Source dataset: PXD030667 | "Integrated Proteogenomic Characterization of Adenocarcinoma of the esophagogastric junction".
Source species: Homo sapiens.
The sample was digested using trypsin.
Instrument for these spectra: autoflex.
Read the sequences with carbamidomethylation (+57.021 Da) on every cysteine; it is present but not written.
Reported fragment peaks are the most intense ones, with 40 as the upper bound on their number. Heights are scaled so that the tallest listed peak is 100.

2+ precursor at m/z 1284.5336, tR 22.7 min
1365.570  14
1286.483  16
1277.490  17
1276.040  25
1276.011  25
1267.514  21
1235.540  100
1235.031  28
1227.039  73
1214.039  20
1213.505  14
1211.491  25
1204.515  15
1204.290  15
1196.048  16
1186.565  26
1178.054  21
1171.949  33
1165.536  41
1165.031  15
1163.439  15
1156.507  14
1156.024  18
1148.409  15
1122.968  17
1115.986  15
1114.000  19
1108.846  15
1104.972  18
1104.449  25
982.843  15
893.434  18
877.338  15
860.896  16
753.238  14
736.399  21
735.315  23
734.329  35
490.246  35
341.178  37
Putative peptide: KPDGVKESTES(ph)S(ph)NTTIEDEDVK [10%]; else KPDGVKES(ph)TES(ph)SNTTIEDEDVK [10%]; else KPDGVKES(ph)TESS(ph)NTTIEDEDVK [10%]; else KPDGVKES(ph)TESSNT(ph)TIEDEDVK [5%]
Measured neutral mass: 2567.053 Da
Fragment assignments, taking the likeliest candidate: y4+ at 490.246, y6+ at 734.329, y20++ at 1171.949, b3+ at 341.178, b19++ at 1104.449, b21++ at 1211.491, y20-H3PO4++ at 1122.968, y20-NH3++ at 1163.439, b7-H2O+ at 736.399, parent-H3PO4++ at 1235.540, parent-NH3++ at 1276.011